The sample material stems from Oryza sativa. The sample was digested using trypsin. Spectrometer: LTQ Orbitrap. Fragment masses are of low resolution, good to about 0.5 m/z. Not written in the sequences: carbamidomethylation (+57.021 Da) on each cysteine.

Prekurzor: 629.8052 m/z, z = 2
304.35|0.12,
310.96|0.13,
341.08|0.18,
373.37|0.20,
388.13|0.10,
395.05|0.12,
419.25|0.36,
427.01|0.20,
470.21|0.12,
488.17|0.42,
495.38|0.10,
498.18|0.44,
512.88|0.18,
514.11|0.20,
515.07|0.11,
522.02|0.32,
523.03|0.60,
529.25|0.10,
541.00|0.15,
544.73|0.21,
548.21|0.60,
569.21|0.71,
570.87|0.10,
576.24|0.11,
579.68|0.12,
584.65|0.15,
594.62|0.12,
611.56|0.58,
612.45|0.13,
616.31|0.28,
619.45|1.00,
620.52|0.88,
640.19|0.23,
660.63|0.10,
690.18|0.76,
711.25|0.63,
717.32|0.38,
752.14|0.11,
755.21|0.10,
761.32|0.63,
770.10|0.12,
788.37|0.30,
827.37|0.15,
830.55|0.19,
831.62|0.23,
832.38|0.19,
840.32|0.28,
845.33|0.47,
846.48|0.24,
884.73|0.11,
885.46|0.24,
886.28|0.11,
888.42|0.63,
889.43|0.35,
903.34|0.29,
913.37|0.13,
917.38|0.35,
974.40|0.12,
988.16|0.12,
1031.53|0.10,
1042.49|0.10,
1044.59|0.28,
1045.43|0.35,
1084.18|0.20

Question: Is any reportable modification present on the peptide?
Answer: None.

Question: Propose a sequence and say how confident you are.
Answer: AAAAAAAAAAEDER
How sure: 99%
Could also be: nothing close

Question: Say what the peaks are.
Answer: 419.25 is y3+, 470.21 is a7+, 488.17 is y10++, 498.18 is b7+, 548.21 is y4+, 569.21 is b8+, 640.19 is b9+, 690.18 is y6+, 711.25 is b10+, 761.32 is y7+, 840.32 is b11+, 903.34 is y9+, 974.40 is y10+, 1045.43 is y11+